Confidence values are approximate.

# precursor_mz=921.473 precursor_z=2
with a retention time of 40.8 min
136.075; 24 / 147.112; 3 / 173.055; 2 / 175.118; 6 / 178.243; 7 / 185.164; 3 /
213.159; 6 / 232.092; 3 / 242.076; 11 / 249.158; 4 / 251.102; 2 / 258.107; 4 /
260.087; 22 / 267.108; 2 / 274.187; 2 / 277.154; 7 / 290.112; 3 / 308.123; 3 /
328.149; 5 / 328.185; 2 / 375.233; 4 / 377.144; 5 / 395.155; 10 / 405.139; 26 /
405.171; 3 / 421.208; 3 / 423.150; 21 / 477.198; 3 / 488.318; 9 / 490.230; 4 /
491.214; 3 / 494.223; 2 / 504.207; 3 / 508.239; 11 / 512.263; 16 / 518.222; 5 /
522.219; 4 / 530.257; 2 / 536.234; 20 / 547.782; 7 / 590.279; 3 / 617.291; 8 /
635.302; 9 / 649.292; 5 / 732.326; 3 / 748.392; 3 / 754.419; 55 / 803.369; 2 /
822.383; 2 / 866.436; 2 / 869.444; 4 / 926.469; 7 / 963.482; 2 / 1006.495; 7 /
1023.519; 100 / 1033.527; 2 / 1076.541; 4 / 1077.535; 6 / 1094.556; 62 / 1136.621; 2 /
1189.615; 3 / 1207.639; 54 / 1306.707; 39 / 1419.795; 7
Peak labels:
y1 +R 175.12
y2 +V 274.19
y3 +T 375.23
y4 +L 488.32
y6 +HE 754.42
y7 +D 869.44
y8 +G 926.47
y9 +P 1023.52
y9^2 512.26
y10 +A 1094.56
y10^2 547.78
y11 +I 1207.64
y12 +V 1306.71
y13 +I 1419.80
b2 +N(deam)G 173.06
b3 +S 260.09
b4 +Y 423.15
b5 +I 536.23
b6 +V 635.30
b7 +I 748.39
y9-17 1006.50
y10-18 1076.54
y10-17 1077.54
b3-18 242.08
b4-18 405.14
b5-18 518.22
b6-18 617.29
a3 232.09
a4 395.16
a5 508.24
internal-IV-28 185.16
internal-IV 213.16
internal-YI-28 249.16
internal-SY 251.10
internal-HE 267.11
internal-YI 277.15
internal-GSY-18 290.11
internal-GSY 308.12
internal-GSYI 421.21
internal-PGDHEL 649.29
Y immonium 136.08
Putative peptide: N(deam)GSYIVIAPGDHELTVR
Confidence in the match: 99%
Molecular formula: C81H128N22O27
Explained intensity: 89%
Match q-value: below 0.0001
Protein match: Fimbrillin family protein (CTM59_01955, A0A2M8TLU9)
Location: 246-262
Protein's organism: Prevotella intermedia
Stretches of unproven order: N1-G2, H12-E13

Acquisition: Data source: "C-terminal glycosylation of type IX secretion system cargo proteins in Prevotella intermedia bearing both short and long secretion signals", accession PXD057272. This sample is of Prevotella intermedia ATCC 25611 = DSM 20706 origin. Sample details: strain: ATCC 25611; medium: brain-heart infusion and tryptic soy broth with hemin, vitamin K and cysteine; time: 24 h growth. The proteins underwent trypsin digestion. The measurements were made on Orbitrap Fusion Lumos.